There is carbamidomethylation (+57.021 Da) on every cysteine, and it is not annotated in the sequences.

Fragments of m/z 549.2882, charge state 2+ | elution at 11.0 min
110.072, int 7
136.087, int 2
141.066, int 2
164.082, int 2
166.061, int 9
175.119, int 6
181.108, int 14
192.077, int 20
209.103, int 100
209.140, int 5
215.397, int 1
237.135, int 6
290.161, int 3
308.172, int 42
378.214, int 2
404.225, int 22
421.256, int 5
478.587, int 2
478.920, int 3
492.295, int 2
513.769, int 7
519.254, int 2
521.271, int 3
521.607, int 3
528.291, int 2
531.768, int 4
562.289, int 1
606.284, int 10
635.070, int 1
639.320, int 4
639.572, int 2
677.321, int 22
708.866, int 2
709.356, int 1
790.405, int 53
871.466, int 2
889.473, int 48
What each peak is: imm(H) = 110.072; y1 = 175.119; a2 = 181.108; b2 = 209.103; int. HV-CO = 209.140; int. HV = 237.135; b3 = 308.172; y4 = 404.225; b4 = 421.256; b5 = 492.295; y10++ = 513.769; y5 = 519.254; y6 = 606.284; y7 = 677.321; y8 = 790.405; y9-H2O = 871.466; y9 = 889.473
Candidate: AHVLASDGTAR
Match probability: 99%
Calculated mass: 1096.5625 Da
Error: -0.6 ppm
Intensity explained: 84%
Cleavages seen: 8 of 10
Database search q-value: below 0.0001
From protein: Acetyltransferase (FRAAL4370, Q0RHL4)
Observed mass: 1096.562 Da

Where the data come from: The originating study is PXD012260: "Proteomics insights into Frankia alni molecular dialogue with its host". The biological material was derived from Frankia alni ACN14a. Proteins briefly run into SDS-PAGE, excised as a single band, trypsin-digested; peptides analysed by nanoLC-MS/MS on a Q Exactive HF. Conditions of this sample: strain: ACN14a. Protein digestion was performed with trypsin.